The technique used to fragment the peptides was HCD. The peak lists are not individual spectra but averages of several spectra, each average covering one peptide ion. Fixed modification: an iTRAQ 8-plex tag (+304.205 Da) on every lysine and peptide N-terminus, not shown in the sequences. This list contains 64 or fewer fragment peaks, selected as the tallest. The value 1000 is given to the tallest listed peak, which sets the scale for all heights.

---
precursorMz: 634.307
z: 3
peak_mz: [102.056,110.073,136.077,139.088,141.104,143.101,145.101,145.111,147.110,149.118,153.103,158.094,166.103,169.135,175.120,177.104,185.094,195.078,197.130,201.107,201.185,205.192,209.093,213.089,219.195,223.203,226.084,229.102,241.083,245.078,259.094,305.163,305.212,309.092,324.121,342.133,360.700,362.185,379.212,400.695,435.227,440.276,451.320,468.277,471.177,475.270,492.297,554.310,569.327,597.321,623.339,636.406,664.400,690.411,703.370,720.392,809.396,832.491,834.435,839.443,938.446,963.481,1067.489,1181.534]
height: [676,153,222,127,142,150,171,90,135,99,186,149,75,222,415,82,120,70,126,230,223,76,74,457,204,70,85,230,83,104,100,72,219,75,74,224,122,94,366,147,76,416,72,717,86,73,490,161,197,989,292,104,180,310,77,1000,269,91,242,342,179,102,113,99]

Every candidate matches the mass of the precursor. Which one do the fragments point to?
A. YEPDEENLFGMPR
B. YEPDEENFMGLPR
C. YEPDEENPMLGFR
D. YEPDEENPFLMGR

(C)
b and y ions matched to peaks: 11 for A, 11 for B, 14 for C and 12 for D.

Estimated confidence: confident, 99%
Fragment assignments: 102.056 (imm E), 136.077 (imm Y), 158.094 (y1-17), 175.120 (y1), 185.094 (internal-PD-28), 201.107 (internal-PM-28), 213.089 (internal-PD), 229.102 (internal-PM), 241.083 (internal-EE-18), 245.078 (internal-DE), 259.094 (internal-EE), 305.163 (y2-17), 305.212 (intact tag), 324.121 (internal-EPD-18), 342.133 (internal-EPD), 360.700 (y6^2), 362.185 (y3-17), 379.212 (y3), 468.277 (b1), 471.177 (internal-EPDE), 475.270 (y4-17), 492.297 (y4), 569.327 (a2), 597.321 (b2), 623.339 (y5), 703.370 (y6-17), 720.392 (y6), 809.396 (b4), 834.435 (y7), 938.446 (b5), 963.481 (y8), 1067.489 (b6), 1181.534 (b7)